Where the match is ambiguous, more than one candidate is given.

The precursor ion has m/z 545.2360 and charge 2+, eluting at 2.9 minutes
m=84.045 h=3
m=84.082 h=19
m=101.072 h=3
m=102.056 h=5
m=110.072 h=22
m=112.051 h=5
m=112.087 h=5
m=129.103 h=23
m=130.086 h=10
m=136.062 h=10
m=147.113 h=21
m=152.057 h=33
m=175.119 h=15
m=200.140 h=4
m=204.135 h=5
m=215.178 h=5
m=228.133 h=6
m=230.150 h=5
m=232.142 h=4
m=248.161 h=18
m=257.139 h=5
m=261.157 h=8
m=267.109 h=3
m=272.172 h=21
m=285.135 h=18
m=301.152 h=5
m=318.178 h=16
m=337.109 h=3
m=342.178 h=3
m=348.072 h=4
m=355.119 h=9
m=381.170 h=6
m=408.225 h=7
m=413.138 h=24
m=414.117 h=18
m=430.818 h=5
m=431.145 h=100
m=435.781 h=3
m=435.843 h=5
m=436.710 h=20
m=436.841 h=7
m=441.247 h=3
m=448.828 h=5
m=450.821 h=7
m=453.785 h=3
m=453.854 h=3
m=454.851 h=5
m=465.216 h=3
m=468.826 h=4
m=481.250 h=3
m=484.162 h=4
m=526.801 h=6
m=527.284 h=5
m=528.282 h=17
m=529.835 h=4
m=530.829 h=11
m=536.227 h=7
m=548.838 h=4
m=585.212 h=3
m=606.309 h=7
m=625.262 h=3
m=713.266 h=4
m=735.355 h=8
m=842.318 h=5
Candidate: C(cam)GHETQETK
Probability: 99%
Other contenders: none
Mods: carbamidomethylation on C1
Formula: C42H68N14O18S
Monoisotopic mass: 1088.4557 Da
Intensity explained: 32%
Cleavages seen: 8 of 8
Protein match: Zinc finger protein 330 (ZNF330, Q9Y3S2)
Protein positions: 216-224
Taxon: Homo sapiens
Interpreted peaks: 129.103 = y_1-H2O, 110.072 = immonium H, 147.113 = y_1, 436.710 = y_7 2+, 84.082 = immonium K-NH3, 248.161 = y_2, 130.086 = y_1-NH3, 355.119 = b_3, 735.355 = y_6, 536.227 = precursor-H2O 2+, 606.309 = y_5, 102.056 = immonium E, 230.150 = y_2-H2O, 842.318 = b_7, 484.162 = b_4, 713.266 = b_6, 101.072 = immonium Q, 465.216 = y_8 2+, 84.045 = immonium E-H2O, 337.109 = b_3-H2O, 585.212 = b_5

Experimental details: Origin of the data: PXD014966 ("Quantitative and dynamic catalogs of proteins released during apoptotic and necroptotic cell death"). Species: Homo sapiens. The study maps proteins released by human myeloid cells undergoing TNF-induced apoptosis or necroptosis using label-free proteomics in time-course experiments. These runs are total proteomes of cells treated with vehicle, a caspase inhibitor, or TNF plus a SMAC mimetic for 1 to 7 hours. Experimental condition: time: 3 h; method: label-free. Proteolysis: trypsin. Peptide fragmentation: HCD.